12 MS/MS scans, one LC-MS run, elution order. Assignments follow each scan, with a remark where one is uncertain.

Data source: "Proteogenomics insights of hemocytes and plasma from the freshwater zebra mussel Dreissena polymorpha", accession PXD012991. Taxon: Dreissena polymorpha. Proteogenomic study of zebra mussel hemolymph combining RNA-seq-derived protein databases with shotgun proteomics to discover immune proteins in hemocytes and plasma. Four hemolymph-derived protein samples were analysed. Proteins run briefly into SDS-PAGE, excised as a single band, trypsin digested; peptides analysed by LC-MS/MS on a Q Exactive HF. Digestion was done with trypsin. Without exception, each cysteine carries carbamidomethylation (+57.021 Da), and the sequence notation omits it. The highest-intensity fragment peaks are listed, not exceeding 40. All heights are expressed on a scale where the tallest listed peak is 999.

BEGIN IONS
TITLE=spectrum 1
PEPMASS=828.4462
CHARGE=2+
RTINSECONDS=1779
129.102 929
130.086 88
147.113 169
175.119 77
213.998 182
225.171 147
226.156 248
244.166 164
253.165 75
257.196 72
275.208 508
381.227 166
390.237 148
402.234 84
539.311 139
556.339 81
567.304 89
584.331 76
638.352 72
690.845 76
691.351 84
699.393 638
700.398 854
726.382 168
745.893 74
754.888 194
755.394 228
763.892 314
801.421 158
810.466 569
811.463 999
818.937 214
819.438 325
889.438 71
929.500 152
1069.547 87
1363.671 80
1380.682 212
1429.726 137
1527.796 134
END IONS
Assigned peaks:
y1	147.113
y2	275.208
y3	390.237
y5	638.352
y6	801.421
y7	929.500
y12	1429.726
y13 2+	763.892
b2	226.156
b7	726.382
b12	1380.682
b12 2+	690.845
b13 2+	754.888
y1-H2O	129.102
y1-NH3	130.086
y2-H2O	257.196
y13-NH3 2+	755.394
b12-NH3	1363.671
b13-H2O 2+	745.893
prec-H2O 2+	818.937
prec-NH3 2+	819.438
b12 2+ iso1	691.351
Hits: {"KPSANLDKYFTDKK selected as M+1": "99%"}

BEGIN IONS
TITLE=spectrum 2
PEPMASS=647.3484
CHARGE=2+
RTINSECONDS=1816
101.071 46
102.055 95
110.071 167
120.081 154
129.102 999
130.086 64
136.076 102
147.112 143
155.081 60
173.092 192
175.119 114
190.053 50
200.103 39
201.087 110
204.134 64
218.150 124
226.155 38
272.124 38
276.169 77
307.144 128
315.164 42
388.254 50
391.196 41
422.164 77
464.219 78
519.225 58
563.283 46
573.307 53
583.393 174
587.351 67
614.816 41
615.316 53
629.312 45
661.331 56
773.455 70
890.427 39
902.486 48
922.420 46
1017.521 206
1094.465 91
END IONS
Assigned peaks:
y1	147.112
y2	218.150
y4	388.254
y6	587.351
y8	773.455
y9	902.486
y10	1017.521
y11 2+	573.307
b2	276.169
b3	391.196
y1-H2O	129.102
y1-NH3	130.086
Q immonium	101.071
E immonium	102.055
F immonium	120.081
Hits: {"FKDESVAQAVAK selected as M+1": "99%"}

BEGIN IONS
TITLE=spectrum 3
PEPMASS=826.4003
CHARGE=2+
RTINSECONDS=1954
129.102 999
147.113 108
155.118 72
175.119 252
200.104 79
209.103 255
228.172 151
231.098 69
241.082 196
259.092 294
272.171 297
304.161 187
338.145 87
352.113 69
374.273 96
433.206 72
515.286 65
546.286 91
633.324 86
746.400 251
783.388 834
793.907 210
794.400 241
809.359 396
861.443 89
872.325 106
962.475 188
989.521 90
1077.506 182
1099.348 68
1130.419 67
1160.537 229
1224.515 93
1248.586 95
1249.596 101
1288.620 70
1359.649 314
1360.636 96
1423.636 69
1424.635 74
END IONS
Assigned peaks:
y1	175.119
y2	304.161
y3	433.206
y4	546.286
y5	633.324
y6	746.400
y7	861.443
y8	962.475
y9	1077.506
y12	1423.636
b2	228.172
y10-CH4SO	1160.537
prec-CH4SO 2+	793.907
y12 iso1	1424.635
Hits: {"KVAQM[+15.9949]DTDLSIEER selected as M+1": "90%", "KVAQ[+0.9840]M[+15.9949]DTDLSIEER": "5%"}
A deamidated peptide is hard to tell from a heavier isotope of the unmodified one.

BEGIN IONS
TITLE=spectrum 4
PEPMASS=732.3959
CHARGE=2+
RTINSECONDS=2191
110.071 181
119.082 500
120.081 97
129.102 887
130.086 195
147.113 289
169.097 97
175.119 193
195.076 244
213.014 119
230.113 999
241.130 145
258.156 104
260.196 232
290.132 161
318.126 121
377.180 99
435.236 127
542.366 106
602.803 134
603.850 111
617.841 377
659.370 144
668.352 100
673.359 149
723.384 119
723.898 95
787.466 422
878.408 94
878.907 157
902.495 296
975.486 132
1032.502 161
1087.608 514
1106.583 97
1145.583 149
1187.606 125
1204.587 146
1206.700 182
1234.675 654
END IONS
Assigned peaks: none
Hits: no confident match

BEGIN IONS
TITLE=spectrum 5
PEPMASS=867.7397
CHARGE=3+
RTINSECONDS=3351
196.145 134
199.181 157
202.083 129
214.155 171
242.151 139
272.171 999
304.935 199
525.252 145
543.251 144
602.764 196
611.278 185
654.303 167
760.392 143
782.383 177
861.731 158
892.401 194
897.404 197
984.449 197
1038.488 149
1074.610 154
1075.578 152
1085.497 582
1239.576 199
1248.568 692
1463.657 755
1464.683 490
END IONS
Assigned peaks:
y4	525.252
y5	654.303
y6	782.383
y7	897.404
y8	984.449
y9	1085.497
y9 2+	543.251
y10	1248.568
b2	242.151
b8	1038.488
b10	1239.576
b7-NH3	892.401
b10-H2O 2+	611.278
a2	214.155
prec-NH3 3+	861.731
NS internal	202.083
Hits: {"QIWHCLAENSIYTSDKEACFK selected as M+1": "98%"}

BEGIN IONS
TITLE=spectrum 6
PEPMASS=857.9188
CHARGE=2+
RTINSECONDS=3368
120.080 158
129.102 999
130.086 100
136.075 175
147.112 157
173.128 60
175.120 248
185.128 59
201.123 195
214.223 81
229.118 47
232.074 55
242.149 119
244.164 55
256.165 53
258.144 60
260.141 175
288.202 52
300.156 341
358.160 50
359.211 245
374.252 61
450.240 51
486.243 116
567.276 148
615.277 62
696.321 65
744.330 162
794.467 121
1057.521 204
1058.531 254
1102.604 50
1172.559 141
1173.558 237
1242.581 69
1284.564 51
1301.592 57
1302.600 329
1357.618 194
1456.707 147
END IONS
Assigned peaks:
y1	175.120
y4	486.243
y5	615.277
y9	1057.521
y10	1172.559
y11	1301.592
b2	185.128
b3	300.156
b7	744.330
y11-NH3	1284.564
DIE internal	358.160
y9 iso1	1058.531
y10 iso1	1173.558
y11 iso1	1302.600
Hits: {"IADIEDSLLEEHSSR selected as M+1": "99%"}

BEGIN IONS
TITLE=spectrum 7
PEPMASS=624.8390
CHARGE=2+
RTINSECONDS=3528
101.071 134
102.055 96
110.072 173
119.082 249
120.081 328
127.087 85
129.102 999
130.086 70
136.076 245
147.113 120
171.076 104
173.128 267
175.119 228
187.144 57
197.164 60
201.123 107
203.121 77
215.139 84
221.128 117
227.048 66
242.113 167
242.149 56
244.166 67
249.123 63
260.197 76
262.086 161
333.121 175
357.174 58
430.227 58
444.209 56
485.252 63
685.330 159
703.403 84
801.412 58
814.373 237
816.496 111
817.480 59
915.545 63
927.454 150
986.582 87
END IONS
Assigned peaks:
y1	147.113
y2	260.197
y6	703.403
y7	816.496
y8	915.545
y9	986.582
b2	262.086
b3	333.121
y1-H2O	129.102
y1-NH3	130.086
Q immonium	101.071
Hits: {"TCAVLSIQDIK selected as M+1": "99%"}

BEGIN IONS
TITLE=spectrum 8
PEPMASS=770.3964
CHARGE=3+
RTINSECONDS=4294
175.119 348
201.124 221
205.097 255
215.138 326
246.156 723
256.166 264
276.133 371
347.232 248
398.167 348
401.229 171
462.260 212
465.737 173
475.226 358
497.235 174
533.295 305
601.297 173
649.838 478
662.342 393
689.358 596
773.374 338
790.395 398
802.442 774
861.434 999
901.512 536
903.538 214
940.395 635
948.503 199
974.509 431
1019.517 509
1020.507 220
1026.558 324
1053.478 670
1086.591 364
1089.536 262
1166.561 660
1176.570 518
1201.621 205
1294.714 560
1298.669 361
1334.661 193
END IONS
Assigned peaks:
y3	347.232
y4	462.260
y5	533.295
y6	662.342
y7	790.395
y9	974.509
y10	1089.536
y11	1176.570
b3	256.166
b8	861.434
b10	1019.517
b13	1334.661
y7-NH3	773.374
b9-H2O 2+	465.737
b12-H2O	1201.621
Hits: {"AAIYKGEQSALSDLAQEADSLK selected as M+1": "99%"}

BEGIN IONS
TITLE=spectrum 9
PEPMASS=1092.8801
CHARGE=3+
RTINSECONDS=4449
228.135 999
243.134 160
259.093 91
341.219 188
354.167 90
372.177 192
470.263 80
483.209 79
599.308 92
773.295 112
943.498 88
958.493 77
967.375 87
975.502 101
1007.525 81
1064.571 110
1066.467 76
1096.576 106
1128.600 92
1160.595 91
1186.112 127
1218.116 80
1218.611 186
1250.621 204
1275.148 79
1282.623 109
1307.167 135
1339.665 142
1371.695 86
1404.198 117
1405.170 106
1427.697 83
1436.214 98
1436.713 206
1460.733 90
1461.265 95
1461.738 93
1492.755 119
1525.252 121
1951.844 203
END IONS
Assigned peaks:
y27 2+	1525.252
b2	228.135
b3	341.219
Hits: {"NLIATSGLDEEQQRTWISTITDM[+15.9949]LNEGPK": "25%"}

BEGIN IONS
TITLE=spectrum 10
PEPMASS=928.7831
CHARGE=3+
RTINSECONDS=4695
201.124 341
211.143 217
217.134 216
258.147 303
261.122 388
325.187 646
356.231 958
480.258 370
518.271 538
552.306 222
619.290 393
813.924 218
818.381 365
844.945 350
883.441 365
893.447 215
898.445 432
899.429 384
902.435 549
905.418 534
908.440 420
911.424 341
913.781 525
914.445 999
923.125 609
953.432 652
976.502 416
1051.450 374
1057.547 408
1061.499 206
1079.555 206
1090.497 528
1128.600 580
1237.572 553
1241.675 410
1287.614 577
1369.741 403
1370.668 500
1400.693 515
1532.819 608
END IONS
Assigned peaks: none
Hits: {"SGPFGALFRPDNFVFGQSGAGNNWAK[+43.0058]": "25%", "[+43.0058]-SGPFGALFRPDNFVFGQSGAGNNWAK": "15%"}
Too few site-determining ions to place the modification firmly.

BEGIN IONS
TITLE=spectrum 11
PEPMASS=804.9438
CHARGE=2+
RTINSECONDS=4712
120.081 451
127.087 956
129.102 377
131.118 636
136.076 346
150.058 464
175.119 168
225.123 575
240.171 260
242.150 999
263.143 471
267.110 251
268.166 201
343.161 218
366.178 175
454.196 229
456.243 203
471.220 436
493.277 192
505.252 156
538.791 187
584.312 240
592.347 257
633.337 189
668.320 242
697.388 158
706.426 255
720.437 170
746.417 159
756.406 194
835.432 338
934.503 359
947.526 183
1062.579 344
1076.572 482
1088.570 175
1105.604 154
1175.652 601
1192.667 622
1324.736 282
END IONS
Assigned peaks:
y1	150.058
y2	263.143
b2	242.150
b4	471.220
b6	697.388
b8	947.526
b9	1076.572
b9 2+	538.791
b10	1175.652
b2-NH3	225.123
b4-NH3	454.196
NDI internal	343.161
HEV internal	366.178
NDIL internal	456.243
LIHE internal	493.277
Hits: {"IQNDILIHEVK[+43.0058]LM": "90%"}

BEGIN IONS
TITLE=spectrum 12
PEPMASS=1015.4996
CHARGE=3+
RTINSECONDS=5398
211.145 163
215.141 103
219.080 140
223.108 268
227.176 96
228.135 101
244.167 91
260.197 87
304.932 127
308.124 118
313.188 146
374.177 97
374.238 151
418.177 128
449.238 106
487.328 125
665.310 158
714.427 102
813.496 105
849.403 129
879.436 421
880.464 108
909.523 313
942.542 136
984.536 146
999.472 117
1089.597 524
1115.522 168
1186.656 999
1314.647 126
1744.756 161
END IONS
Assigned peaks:
y6	714.427
y7	813.496
y8	942.542
y9	1089.597
y10	1186.656
b3	308.124
b15	1744.756
a2	223.108
LP internal	211.145
LT internal	215.141
LL internal	227.176
NI internal	228.135
Hits: {"SYGASFDERECLLTDLPFEVLQNIAR selected as M+1": "90%"}